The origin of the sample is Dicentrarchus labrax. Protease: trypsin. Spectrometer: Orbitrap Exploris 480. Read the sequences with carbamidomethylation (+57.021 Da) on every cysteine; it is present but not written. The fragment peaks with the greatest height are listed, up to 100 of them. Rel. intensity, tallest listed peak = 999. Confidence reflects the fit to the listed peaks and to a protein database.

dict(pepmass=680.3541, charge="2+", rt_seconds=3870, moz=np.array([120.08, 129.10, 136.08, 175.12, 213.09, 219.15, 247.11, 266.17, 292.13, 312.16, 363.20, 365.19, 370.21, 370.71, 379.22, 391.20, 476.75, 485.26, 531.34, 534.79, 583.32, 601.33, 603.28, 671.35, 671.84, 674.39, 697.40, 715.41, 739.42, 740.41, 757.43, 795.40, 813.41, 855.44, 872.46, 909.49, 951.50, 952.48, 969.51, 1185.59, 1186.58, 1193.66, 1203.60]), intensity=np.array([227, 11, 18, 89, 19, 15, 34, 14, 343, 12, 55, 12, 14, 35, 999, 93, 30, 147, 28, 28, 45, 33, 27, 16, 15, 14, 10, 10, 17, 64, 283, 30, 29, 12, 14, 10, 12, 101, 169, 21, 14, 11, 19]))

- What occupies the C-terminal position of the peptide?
  R = arginine.

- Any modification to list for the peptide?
  Modifications to report: none.

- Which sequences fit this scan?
  SGFVPDPESLRR, 99%

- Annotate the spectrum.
  120.08 imm(F); 175.12 y1; 213.09 PD internal; 292.13 b3; 312.16 VPD internal; 363.20 a4; 370.21 y6-H2O(2+); 370.71 y6-NH3(2+); 379.22 y6(2+); 391.20 b4; 476.75 y8-NH3(2+); 485.26 y8(2+); 531.34 y4; 534.79 y9(2+); 583.32 PESLR internal; 603.28 b6; 671.35 precursor-H2O(2+); 671.84 precursor-NH3(2+); 739.42 y6-H2O; 740.41 y6-NH3; 757.43 y6; 872.46 y7; 951.50 y8-H2O; 952.48 y8-NH3; 969.51 y8; 1185.59 b11

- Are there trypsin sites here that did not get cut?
  The enzyme failed to cut after R11, giving a count of 1.